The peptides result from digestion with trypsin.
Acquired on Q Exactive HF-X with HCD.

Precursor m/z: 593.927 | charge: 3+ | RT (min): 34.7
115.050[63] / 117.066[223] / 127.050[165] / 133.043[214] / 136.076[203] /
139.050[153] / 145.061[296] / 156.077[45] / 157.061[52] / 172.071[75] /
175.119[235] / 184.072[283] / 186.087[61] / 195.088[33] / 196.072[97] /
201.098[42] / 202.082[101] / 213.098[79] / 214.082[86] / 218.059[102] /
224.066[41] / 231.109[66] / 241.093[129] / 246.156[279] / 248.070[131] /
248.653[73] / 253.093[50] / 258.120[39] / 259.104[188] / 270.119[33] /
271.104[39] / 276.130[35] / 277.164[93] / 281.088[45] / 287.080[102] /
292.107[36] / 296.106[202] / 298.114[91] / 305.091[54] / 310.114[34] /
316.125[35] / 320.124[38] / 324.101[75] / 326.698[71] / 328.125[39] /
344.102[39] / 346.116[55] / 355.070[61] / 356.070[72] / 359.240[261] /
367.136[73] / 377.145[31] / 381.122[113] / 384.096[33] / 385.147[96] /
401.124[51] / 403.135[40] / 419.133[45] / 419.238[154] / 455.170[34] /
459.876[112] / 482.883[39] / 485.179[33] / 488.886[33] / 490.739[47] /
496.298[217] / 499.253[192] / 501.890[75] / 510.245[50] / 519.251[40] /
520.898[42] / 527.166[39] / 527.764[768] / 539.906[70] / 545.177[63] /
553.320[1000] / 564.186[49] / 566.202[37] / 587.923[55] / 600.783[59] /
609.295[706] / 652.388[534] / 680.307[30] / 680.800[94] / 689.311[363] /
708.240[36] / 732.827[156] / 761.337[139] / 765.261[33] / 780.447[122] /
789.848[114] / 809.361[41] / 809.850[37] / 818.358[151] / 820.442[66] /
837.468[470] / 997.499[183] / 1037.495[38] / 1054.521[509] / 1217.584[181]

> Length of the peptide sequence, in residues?
The peptide is 18 residues long.

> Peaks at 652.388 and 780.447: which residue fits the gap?
Peak-to-peak difference 128.059; matches glutamine (Q), residue mass 128.059.

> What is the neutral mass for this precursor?
Applying (m/z − 1.00728) × 3 yields 1778.759 Da.

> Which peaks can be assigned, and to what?
175.119: y1 +R, 246.156: y2 +A, 359.240: y3 +L, 496.298: y4 +H, 248.653: y4++, 553.320: y5 +G, 277.164: y5++, 652.388: y6 +V, 326.698: y6++, 780.447: y7 +Q, 837.468: y8 +G, 419.238: y8++, 997.499: y9 +C(cam), 499.253: y9++, 1054.521: y10 +G, 527.764: y10++, 1217.584: y11 +Y, 609.295: y11++, 689.311: y12++ +C(cam), 732.827: y13++ +S, 761.337: y14++ +G, 789.848: y15++ +G, 818.358: y16++ +G, 145.061: b2 +GS, 202.082: b3 +G, 259.104: b4 +G, 316.125: b5 +G, 820.442: y8-NH3, 490.739: y9-NH3++, 1037.495: y10-NH3, 519.251: y10-NH3++, 600.783: y11-NH3++, 680.800: y12-NH3++, 809.361: y16-H2O++, 809.850: y16-NH3++, 127.050: b2-H2O, 184.072: b3-H2O, 241.093: b4-H2O, 298.114: b5-H2O, 385.147: b6-H2O, 545.177: b7-H2O, 708.240: b8-H2O, 765.261: b9-H2O, 117.066: a2, 231.109: a4, 587.923: precursor-H2O+++, 115.050: int GG, 172.071: int GGG, 186.087: int GQ, 195.088: int GH, 218.059: int GC(cam), 248.070: int SC(cam), 287.080: int GSC(cam)-H2O, 296.106: int C(cam)Y-CO, 305.091: int GSC(cam), 324.101: int C(cam)Y, 346.116: int C(cam)GQ, 381.122: int C(cam)YG, 133.043: immonium C(cam), 136.076: immonium Y

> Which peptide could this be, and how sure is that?
GSGGGSC(cam)YGC(cam)GQVGHLAR, probability 99%